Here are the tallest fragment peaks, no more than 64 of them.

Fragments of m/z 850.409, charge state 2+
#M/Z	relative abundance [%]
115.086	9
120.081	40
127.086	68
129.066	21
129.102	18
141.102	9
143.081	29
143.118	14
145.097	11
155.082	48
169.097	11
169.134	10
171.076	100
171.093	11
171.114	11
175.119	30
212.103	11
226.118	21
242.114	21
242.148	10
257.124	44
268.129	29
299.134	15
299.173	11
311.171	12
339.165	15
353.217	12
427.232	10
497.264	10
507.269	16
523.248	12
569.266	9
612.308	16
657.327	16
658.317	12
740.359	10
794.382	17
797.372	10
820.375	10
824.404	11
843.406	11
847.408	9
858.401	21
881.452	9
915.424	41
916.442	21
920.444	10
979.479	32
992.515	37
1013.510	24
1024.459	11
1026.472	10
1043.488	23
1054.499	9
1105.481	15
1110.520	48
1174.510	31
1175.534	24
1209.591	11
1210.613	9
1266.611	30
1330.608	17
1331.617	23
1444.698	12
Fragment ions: b2+ = 129.066, y1+ = 175.119, b3+ = 257.124, internal QLG = 299.173, b5+ = 427.232, b7+ = 657.327, b9-H2O+ = 824.404, y8+ = 858.401, y9+ = 915.424, y10-CH4SO+ = 979.479, y10+ = 1043.488, y11-CH4SO+ = 1110.520, y11+ = 1174.510, y12-CH4SO+ = 1209.591, y13-CH4SO+ = 1266.611, y13+ = 1330.608, y13+ isotope = 1331.617
Best hit: GAQLGVMQGPM(+15.99)GPMGPR
Confidence: 0.30
Other possibilities: GAQLGVMQGPMGPM(+15.99)GPR 0.25; GAQLGVMQGP(+15.99)MGPMGPR 0.15; GAQLGVMQGPMGP(+15.99)MGPR 0.15
The fragments leave the site open.
Source protein: Collagen alpha-1(II) chain (COL2A1, P02458)
Position in protein: 193-209
Species: Homo sapiens

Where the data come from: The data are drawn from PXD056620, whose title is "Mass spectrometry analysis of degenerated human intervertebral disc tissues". Sample from Homo sapiens. Degenerated human intervertebral disc tissues from patients undergoing surgery for low back pain were graded histologically as mild or severe degeneration. Label-free proteomics compared protein abundance between the two groups, with matched plasma also analysed. Sample details: material: intervertebral disc; clinical group: degenerative disc disease. The proteins had been digested by trypsin. MS instrument: Q Exactive HF | fragmentation: HCD.